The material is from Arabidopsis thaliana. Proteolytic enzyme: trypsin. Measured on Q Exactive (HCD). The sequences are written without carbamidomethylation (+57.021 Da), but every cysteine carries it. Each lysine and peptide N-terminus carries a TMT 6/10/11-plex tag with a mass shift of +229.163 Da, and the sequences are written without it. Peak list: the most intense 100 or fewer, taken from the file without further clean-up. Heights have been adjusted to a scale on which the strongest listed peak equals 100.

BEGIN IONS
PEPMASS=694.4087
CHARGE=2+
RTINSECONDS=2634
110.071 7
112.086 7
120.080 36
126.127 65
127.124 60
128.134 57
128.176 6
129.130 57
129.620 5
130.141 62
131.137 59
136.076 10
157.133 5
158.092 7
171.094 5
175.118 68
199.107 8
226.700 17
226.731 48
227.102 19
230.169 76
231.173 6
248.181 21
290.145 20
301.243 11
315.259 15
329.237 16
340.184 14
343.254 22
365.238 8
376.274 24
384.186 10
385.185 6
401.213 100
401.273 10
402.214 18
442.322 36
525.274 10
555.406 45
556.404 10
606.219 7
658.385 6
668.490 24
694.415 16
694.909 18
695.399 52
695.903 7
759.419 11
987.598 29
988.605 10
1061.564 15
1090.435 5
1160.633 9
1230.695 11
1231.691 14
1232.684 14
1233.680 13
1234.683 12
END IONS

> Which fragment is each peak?
175.118,y1
401.213,y3
343.254,b1
442.322,b2
555.406,b3
668.490,b4
987.598,b7
158.092,y1-NH3
384.186,y3-NH3
315.259,a1
694.415,prec++
199.107,internal PE-CO
227.102,internal PE
112.086,imm R-NH3
120.080,imm F
230.169,whole tag
126.127,reporter
127.124,reporter
128.134,reporter
129.130,reporter
130.141,reporter
131.137,reporter
231.173,whole tag 13C
402.214,y3 13C
556.404,b3 13C
694.909,prec++ 13C
988.605,b7 13C

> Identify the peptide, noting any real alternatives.
LVLLFGDPER
Conf.: 99%

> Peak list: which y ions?
y1 and y3.